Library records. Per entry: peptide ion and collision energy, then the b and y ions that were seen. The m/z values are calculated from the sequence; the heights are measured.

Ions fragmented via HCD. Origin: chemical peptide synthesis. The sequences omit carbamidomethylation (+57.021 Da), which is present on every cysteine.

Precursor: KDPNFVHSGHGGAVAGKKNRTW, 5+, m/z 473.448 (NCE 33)
205.097(61) "y1",
244.129(141) "b2",
301.650(10) "b5(2+)",
306.145(30) "y2",
352.696(151) "y5(2+)",
353.873(20) "y9(3+)",
373.849(131) "b10(3+)",
392.856(50) "b11(3+)",
396.560(20) "y11(3+)",
411.863(111) "b12(3+)",
415.567(20) "y12(3+)",
419.714(20) "b7(2+)",
435.543(40) "b13(3+)",
445.254(151) "y7(2+)",
455.225(272) "b4",
461.253(212) "y13(3+)",
462.246(111) "y3",
468.565(20) "b14(3+)",
480.260(71) "y14(3+)",
480.772(474) "y8(2+)",
491.741(20) "b9(2+)",
492.244(20) "b15(3+)",
509.271(333) "y15(3+)",
530.307(303) "y9(2+)",
554.957(999) "y16(3+)",
560.270(71) "b10(2+)",
565.825(131) "y10(2+)",
576.289(534) "y4",
587.980(182) "y17(3+)",
594.336(151) "y11(2+)",
602.293(363) "b5",
617.292(30) "b12(2+)",
622.847(454) "y12(2+)",
637.003(172) "y18(3+)",
652.810(101) "b13(2+)",
675.017(192) "y19(3+)",
691.376(91) "y13(2+)",
701.362(40) "b6",
704.384(414) "y5",
707.368(30) "y20(3+)",
719.887(182) "y14(2+)",
720.379(151) "b21(3+)",
763.403(323) "y15(2+)",
831.932(101) "y16(2+)",
881.466(20) "y17(2+)",
889.500(151) "y7",
960.537(141) "y8",
1059.606(20) "y9"

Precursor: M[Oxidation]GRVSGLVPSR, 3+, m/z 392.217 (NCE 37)
175.119(400) "y1",
180.106(120) "y3(2+)",
262.151(190) "y2",
359.204(999) "y3",
361.165(30) "b3",
458.272(130) "y4",
514.304(20) "y10(2+)",
547.266(10) "b5",
604.287(280) "b6",
628.378(20) "y6",
717.371(170) "b7"

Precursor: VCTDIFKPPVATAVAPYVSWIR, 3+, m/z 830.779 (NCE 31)
175.119(70) "y1",
260.106(290) "b2",
288.203(20) "y2",
361.154(50) "b3",
460.753(180) "y7(2+)",
474.282(30) "y3",
476.181(90) "b4",
496.272(40) "y8(2+)",
529.771(10) "b9(2+)",
561.314(110) "y4",
579.305(30) "b10(2+)",
581.324(10) "y10(2+)",
589.265(80) "b5",
660.383(120) "y5",
700.866(50) "b13(2+)",
736.333(50) "b6",
813.954(140) "y15(2+)",
823.446(130) "y6",
864.428(20) "b7",
878.001(30) "y16(2+)",
920.499(999) "y7",
951.535(30) "y17(2+)",
961.481(20) "b8",
991.536(390) "y8",
1090.604(190) "y9",
1157.602(20) "b10",
1158.609(10) "b21(2+)",
1161.641(50) "y10",
1228.639(20) "b11",
1262.689(50) "y11",
1333.726(20) "y12",
1400.724(30) "b13",
1529.848(20) "y14",
1570.830(20) "b15",
1626.900(70) "y15"

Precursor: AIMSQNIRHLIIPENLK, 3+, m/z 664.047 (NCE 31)
147.113(189) "y1",
185.128(432) "b2",
260.197(81) "y2",
357.213(27) "y6(2+)",
374.240(135) "y3",
526.277(189) "b9(2+)",
582.819(216) "b10(2+)",
600.335(972) "y5",
616.877(81) "y10(2+)",
639.361(135) "b11(2+)",
695.903(81) "b12(2+)",
713.419(270) "y6",
730.441(81) "y12(2+)",
794.470(108) "y13(2+)",
826.503(216) "y7",
837.986(621) "y14(2+)",
865.972(27) "b15(2+)",
903.506(999) "y15(2+)",
914.488(81) "b8",
1051.547(81) "b9",
1076.646(108) "y9",
1390.799(27) "b12"

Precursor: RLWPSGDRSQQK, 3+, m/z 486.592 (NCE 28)
147.113(380) "y1",
228.640(60) "b3(2+)",
270.192(90) "b2",
275.171(60) "y2",
277.166(40) "b4(2+)",
320.682(50) "b5(2+)",
323.685(230) "y5(2+)",
456.272(529) "b3",
484.757(140) "b8(2+)",
490.262(30) "y4",
501.752(160) "y9(2+)",
528.273(120) "b9(2+)",
592.302(959) "b10(2+)",
594.791(100) "y10(2+)",
651.333(60) "y11(2+)",
656.331(999) "b11(2+)",
812.405(140) "b7",
818.411(100) "y7",
905.444(80) "y8",
1002.496(60) "y9"

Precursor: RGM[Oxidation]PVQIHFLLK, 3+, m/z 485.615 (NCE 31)
147.113(533) "y1",
181.086(166) "b3(2+)",
187.144(22) "y3(2+)",
214.130(44) "b2",
229.613(33) "b4(2+)",
260.197(200) "y2",
279.147(211) "b5(2+)",
329.208(211) "y5(2+)",
343.176(111) "b6(2+)",
361.165(899) "b3",
373.281(166) "y3",
385.750(78) "y6(2+)",
399.718(33) "b7(2+)",
449.779(33) "y7(2+)",
458.218(22) "b4",
468.248(877) "b8(2+)",
520.349(322) "y4",
541.782(999) "b9(2+)",
547.840(33) "y9(2+)",
557.286(344) "b5",
598.324(655) "b10(2+)",
621.357(200) "y10(2+)",
654.866(144) "b11(2+)",
657.408(511) "y5",
685.345(344) "b6",
770.492(377) "y6",
798.429(289) "b7",
898.551(377) "y7",
935.488(33) "b8",
1094.672(22) "y9"

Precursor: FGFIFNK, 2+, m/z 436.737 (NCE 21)
147.113(140) "y1",
205.097(509) "b2",
261.156(180) "y2",
352.166(210) "b3",
408.224(280) "y3",
521.308(440) "y4",
668.377(709) "y5",
725.398(999) "y6"